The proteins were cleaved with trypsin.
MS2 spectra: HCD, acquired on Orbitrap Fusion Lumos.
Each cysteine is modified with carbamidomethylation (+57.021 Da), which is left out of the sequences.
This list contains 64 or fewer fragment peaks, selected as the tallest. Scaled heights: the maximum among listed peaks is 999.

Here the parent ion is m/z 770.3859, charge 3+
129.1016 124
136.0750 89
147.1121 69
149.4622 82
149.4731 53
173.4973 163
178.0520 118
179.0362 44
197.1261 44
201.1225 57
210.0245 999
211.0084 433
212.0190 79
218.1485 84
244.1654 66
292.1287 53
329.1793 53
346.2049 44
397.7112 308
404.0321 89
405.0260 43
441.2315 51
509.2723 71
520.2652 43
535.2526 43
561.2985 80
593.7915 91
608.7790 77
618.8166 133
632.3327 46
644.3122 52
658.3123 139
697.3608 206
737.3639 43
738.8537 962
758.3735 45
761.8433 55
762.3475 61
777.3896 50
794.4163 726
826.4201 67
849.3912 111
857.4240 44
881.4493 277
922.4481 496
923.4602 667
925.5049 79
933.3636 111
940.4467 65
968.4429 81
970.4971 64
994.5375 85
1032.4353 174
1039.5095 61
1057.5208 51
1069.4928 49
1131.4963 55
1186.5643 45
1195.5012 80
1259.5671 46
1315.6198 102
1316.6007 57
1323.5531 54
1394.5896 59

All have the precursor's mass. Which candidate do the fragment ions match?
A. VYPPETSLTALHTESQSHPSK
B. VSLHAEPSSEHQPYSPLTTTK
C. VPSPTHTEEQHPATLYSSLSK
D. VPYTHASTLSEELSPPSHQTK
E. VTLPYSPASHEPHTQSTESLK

D
Looking at matched b and y ions, we get 1 for A, 1 for B, 2 for C, 17 for D and 2 for E.

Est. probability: 99%
Assigned peaks: 147.1121 -> y1, 697.3608 -> y6, 794.4163 -> y7, 397.7112 -> y7^2+, 881.4493 -> y8, 441.2315 -> y8^2+, 994.5375 -> y9, 777.3896 -> y14^2+, 737.3639 -> y20^3+, 197.1261 -> b2, 857.4240 -> b8, 970.4971 -> b9, 1057.5208 -> b10, 1186.5643 -> b11, 593.7915 -> b11^2+, 1315.6198 -> b12, 658.3123 -> b12^2+, 758.3735 -> b14^2+, 129.1016 -> y1-H2O, 1039.5095 -> b10-H2O, 520.2652 -> b10-H2O^2+, 136.0750 -> imm(Y)